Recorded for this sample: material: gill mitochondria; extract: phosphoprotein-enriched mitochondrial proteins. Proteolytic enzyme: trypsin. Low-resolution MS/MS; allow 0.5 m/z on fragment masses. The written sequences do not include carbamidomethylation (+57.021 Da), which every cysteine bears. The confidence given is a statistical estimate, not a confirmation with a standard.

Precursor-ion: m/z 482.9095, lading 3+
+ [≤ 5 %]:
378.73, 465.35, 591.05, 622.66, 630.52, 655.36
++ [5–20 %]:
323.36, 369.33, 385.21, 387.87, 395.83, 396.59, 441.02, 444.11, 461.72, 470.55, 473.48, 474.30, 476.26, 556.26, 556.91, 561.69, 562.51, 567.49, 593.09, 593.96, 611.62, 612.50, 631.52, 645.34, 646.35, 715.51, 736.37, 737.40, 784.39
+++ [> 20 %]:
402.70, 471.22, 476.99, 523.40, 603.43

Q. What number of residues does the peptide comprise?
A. It has 12 residues.

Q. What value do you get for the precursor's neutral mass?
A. 1445.707 Da [(m/z − 1.00728) × 3].

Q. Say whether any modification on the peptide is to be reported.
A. None.

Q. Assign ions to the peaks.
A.
y3 +HGR: 369.33
y5 +YL: 645.34
y5++: 323.36
y6++ +E: 387.87
y7++ +L: 444.11
y9++ +SA: 523.40
y10++ +C: 603.43
y10+++: 402.70
b3-NH3: 385.21
b6-H2O: 655.36
b7-H2O: 784.39
p-H2O+++: 476.99

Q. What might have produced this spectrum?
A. QICSALEYLHGR, 99%

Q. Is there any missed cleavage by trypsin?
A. No.

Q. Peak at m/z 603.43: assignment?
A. That's y10++ at m/z 603.43, in other words the last 10 residues (CSALEYLHGR), charge 2+.

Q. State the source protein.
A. non-specific serine/threonine protein kinase (A0A8W8J8F7), residues 565 to 576; the same sequence is also encoded elsewhere (other genes: 12).

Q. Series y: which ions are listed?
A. y3, y5, y6, y7, y9 and y10.